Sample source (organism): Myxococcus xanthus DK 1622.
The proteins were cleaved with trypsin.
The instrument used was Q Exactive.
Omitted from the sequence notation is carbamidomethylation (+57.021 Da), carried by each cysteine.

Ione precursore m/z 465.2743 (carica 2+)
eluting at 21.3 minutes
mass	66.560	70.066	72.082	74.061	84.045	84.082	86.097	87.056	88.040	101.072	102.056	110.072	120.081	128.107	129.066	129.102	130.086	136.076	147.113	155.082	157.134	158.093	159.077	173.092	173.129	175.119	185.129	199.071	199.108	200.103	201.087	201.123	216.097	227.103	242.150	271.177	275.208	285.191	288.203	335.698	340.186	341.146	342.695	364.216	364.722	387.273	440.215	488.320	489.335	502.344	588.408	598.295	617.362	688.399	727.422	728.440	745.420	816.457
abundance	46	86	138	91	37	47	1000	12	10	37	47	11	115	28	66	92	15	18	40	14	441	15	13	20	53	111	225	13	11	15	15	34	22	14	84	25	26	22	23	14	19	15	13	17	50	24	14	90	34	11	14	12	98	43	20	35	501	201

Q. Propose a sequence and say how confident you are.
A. LAGAETVIR (99%)

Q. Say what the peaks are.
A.
imm. V 72.082
imm. T 74.061
imm. E-H2O 84.045
imm. L/I 86.097
int. AG-CO 101.072
imm. E 102.056
int. AG 129.066
a2 157.134
y1-NH3 158.093
int. AE-CO 173.092
int. TV-CO 173.129
y1 175.119
b2 185.129
int. AGA 200.103
int. AE 201.087
int. TV 201.123
b3 242.150
y2-NH3 271.177
y2 288.203
y6-H2O 2+ 335.698
y3 387.273
y4 488.320
y5 617.362
y6 688.399
y7 745.420
y8 816.457

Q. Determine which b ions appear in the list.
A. b2 and b3.

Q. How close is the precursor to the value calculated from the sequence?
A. Calculation gives m/z 465.2744, hence an error of -0.1 ppm.